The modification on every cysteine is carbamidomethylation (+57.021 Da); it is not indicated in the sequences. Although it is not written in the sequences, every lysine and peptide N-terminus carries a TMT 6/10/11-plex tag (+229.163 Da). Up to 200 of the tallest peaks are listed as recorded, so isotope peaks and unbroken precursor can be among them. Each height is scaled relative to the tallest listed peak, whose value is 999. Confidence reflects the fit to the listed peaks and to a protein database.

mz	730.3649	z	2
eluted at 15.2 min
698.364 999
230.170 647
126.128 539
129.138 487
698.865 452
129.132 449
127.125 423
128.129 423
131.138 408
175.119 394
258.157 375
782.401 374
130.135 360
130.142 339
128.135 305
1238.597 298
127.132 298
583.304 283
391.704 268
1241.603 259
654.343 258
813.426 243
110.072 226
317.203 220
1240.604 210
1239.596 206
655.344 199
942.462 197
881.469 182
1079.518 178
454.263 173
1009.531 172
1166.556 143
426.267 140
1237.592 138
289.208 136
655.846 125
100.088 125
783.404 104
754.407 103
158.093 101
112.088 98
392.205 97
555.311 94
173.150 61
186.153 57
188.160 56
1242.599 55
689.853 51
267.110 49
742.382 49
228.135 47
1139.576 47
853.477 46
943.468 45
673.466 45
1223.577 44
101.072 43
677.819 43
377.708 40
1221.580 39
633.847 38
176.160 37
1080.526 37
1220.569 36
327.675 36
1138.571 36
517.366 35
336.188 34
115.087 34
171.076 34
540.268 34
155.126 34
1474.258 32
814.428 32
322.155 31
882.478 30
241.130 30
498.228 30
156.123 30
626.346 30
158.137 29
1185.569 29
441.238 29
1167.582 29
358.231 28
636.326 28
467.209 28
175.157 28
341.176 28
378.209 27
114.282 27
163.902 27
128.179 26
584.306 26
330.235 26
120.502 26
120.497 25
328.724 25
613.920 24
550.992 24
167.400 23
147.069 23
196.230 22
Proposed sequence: SHEAQVQEM[+15.9949]R (0.99)
Elemental formula: C56[13C]4H99N18[15N]O21S
Monoisotopic mass: 1458.7088 Da
Share of listed intensity explained: 78%
Bonds covered: 9 of 9
Neutral mass: 1458.715 Da
Residues the ladder does not order: none
Matched peaks: 698.364: precursor-CH4SO(2+), 230.170: intact tag, 126.128: reporter ion, 129.138: reporter ion, 698.865: precursor-CH4SO(2+)+i, 129.132: reporter ion, 127.125: reporter ion, 128.129: reporter ion, 131.138: reporter ion, 175.119: y1, 258.157: y2-CH4SO, 782.401: b5, 130.135: reporter ion, 130.142: reporter ion, 128.135: reporter ion, 127.132: reporter ion, 583.304: b3, 391.704: b5(2+), 654.343: b4, 813.426: y7-CH4SO, 110.072: H immonium, 317.203: b1, 655.344: b4+i, 942.462: y8-CH4SO, 881.469: b6, 1079.518: y9-CH4SO, 454.263: b2, 1009.531: b7, 426.267: a2, 289.208: a1, 783.404: b5+i, 754.407: a5, 158.093: y1-NH3, 112.088: R-NH3 immonium, 392.205: b5(2+)+i, 555.311: a3, 742.382: y6-CH4SO, 1139.576: b8+i, 853.477: a6, 943.468: y8-CH4SO+i, 101.072: Q immonium, 1080.526: y9-CH4SO+i, 1138.571: b8, 814.428: y7-CH4SO+i, 322.155: y2, 882.478: b6+i, 626.346: a4, 441.238: b6(2+), 636.326: b4-H2O, 584.306: b3+i

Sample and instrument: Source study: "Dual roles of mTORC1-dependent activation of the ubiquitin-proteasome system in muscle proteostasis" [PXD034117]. The sample was taken from Mus musculus. Recorded for this sample: material: skeletal muscle. Proteolysis: trypsin. Run on Q Exactive HF.